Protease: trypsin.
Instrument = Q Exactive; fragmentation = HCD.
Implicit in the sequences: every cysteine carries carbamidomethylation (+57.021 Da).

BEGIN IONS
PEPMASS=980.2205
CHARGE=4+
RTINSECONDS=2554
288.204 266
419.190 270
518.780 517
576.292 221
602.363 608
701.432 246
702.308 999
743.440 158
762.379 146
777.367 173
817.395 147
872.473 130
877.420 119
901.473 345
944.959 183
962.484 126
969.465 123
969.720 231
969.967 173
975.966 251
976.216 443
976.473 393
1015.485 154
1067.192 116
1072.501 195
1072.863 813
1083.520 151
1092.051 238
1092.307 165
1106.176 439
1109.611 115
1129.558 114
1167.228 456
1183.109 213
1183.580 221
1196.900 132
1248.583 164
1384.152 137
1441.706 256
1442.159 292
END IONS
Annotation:
| m/z | ion |
|---|---|
| 419.19 | b3 |
| 518.78 | y9^2+ |
| 576.29 | y10^2+ |
| 602.36 | y6 |
| 702.31 | b6 |
| 777.37 | b14^2+ |
| 877.42 | b16^2+ |
| 944.96 | y16^2+ |
| 975.97 | precursor-NH3^4+ |
| 976.22 | precursor-NH3^4+ isotope |
| 976.47 | precursor-NH3^4+ 2nd isotope |
| 1015.49 | b18^2+ |
| 1072.50 | b19^2+ |
| 1072.86 | y28^3+ |
| 1106.18 | b28^3+ |
| 1167.23 | y31^3+ |
| 1248.58 | b33^3+ |
| 1384.15 | b24^2+ |
Leading candidate: MMRPGEPPTREAAESLFENLFFSEDRYDLSAVGR (0.90)
Mods: none | Intensity explained: 61% | Bonds covered: 10 of 33 | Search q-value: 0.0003 | Precursor neutral mass: 3916.853 Da | Order taken from the database: M1-R3, P4-E6, P7-E14, S15-L16, F17-E18, L20-E24, R26-D28, L29-G33